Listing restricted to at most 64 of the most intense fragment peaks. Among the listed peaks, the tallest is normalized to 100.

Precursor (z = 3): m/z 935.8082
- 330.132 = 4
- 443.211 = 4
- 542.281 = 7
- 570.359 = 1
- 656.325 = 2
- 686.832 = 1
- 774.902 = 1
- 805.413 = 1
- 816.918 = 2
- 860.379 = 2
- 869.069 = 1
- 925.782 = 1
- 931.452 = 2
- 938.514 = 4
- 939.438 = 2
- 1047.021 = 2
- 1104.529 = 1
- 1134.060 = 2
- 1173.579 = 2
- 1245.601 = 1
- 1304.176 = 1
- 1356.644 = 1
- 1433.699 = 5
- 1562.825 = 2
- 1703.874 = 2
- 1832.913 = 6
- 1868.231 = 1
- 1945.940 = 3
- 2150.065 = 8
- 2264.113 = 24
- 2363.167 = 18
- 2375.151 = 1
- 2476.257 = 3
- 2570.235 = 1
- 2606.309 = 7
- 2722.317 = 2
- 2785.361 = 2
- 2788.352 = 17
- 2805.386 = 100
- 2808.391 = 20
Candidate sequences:
#1 AEEIVNGM[+15.9949]IEAAKPVYTQDC[+57.0215]PLAAAK (confidence 0.90)
Mods: oxidation on M8 and carbamidomethylation on C20
Precursor error: +10.8 ppm
Intensity explained: 72%
Cleavages seen: 11 of 25
From protein: Alanine--tRNA ligase, cytoplasmic (Aars1, Q8BGQ7)
Neutral mass: 2804.403 Da
Residues the ladder does not order: A1-E3, I9-E10, A12-K13, P14-T17, Q18-C20, P21-K26
Peak annotations:
570.359 → y6
1433.699 → y13
816.918 → y15++
1703.874 → y16
1047.021 → y19++
2150.065 → y20
2264.113 → y21
2363.167 → y22
2476.257 → y23
330.132 → b3
443.211 → b4
542.281 → b5
656.325 → b6
860.379 → b8
686.832 → b13++
1832.913 → b17
1173.579 → y22-NH3++
2570.235 → b24-H2O
2805.386 → precursor

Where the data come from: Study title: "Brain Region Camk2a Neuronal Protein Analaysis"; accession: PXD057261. Origin (species): Mus musculus. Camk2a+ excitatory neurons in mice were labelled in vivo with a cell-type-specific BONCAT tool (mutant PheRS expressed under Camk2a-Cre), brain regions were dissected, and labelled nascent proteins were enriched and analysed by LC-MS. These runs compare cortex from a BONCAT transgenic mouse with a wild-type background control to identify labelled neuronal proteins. Brain tissue sonicated in urea/SDS lysis buffer, lipid and nucleic acid removal, pre-clearing, enrichment of azide-labelled proteins on DBCO agarose beads, digestion, desalting; nanoElute C18 25 cm, 32 min gradient, timsTOF Pro DDA-PASEF. The sample: extract: BONCAT-labelled protein enrichment (DBCO beads). The enzyme used for digestion was trypsin. Instrument of acquisition: timsTOF Pro.